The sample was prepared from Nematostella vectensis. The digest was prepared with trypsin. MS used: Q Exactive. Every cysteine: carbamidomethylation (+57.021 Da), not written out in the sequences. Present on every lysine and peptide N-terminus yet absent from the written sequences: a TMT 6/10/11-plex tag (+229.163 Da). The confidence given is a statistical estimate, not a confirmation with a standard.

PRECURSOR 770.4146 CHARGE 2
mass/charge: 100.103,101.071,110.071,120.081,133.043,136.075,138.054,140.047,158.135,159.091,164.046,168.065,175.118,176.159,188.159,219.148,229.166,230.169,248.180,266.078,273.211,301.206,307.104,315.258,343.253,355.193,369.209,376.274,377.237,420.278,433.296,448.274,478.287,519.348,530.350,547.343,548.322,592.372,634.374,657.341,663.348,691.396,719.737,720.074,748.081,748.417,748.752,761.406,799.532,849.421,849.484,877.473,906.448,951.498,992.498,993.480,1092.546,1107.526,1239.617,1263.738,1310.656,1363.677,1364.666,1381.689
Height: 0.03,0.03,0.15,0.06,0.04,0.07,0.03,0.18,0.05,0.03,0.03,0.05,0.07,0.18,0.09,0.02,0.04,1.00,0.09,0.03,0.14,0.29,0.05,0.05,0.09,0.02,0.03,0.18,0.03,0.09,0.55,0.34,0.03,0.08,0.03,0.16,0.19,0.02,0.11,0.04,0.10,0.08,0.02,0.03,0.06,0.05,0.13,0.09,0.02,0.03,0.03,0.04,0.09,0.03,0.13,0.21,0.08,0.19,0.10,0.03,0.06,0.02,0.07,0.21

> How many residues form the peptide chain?
10 residues long.

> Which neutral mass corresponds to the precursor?
Subtract 1.00728 from the m/z and multiply the result by 2: 1538.815 Da.

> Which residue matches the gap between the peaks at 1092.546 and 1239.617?
The spacing comes out at 147.071. That corresponds to phenylalanine (F), residue mass 147.068.

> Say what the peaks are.
immonium F at 120.081; immonium W at 159.091; intact tag at 230.169; a1 at 273.211; b1 at 301.206; y1 at 376.274; a2 at 420.278; y2 at 433.296; b2 at 448.274; a3 at 519.348; b3 at 547.343; y3 at 548.322; b4 at 634.374; y4 at 663.348; b5 at 691.396; prec-H2O 2+ at 761.406; y5 at 849.421; a6 at 849.484; b6 at 877.473; y6 at 906.448; b7 at 992.498; y7 at 993.480; y8 at 1092.546; b8 at 1107.526; y9 at 1239.617

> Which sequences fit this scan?
AFVSGWDDGK
Probability correct: 0.99

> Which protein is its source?
Cilia- and flagella-associated protein 52 (NEMVEDRAFT_v1g84810, A7RKM0), residues 391 to 400.

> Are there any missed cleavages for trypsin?
The peptide contains none.

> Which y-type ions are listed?
y1, y2, y3, y4, y5, y6, y7, y8 and y9.

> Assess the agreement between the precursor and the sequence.
Computed m/z 770.4140, giving +0.8 ppm error.